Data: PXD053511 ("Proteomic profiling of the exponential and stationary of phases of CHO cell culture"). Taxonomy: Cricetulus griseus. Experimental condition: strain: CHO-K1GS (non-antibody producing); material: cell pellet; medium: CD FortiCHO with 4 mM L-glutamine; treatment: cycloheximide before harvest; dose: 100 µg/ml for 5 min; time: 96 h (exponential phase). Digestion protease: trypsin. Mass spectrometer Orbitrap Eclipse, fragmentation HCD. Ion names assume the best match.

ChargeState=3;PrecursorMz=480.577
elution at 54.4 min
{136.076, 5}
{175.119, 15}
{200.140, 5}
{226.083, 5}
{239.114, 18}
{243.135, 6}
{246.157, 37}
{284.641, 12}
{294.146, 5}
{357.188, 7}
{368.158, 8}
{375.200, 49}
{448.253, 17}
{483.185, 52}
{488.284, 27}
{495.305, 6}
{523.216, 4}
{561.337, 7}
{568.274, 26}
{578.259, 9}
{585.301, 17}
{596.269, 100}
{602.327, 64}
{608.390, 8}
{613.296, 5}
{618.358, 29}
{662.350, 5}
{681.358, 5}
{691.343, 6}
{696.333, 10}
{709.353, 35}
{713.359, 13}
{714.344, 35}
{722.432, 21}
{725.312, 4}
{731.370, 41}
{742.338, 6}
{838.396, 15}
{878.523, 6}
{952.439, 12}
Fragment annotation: 175.12 (y1+ +R), 246.16 (y2+ +A), 375.20 (y3+ +E), 488.28 (y4+ +L), 602.33 (y5+ +N), 731.37 (y6+ +E), 239.11 (b2+ +TH), 368.16 (b3+ +E), 483.19 (b4+ +D), 596.27 (b5+ +I), 709.35 (b6+ +L), 838.40 (b7+ +E), 952.44 (b8+ +N), 357.19 (y3-H2O+), 585.30 (y5-NH3+), 713.36 (y6-H2O+), 714.34 (y6-NH3+), 578.26 (b5-H2O+), 691.34 (b6-H2O+), 568.27 (a5+), 681.36 (a6+), 243.14 (int LE)
Rank 1: THEDILENLEAR (99%)
Bonds covered: 10 of 11 | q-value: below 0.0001 | Residues the ladder does not order: T1-H2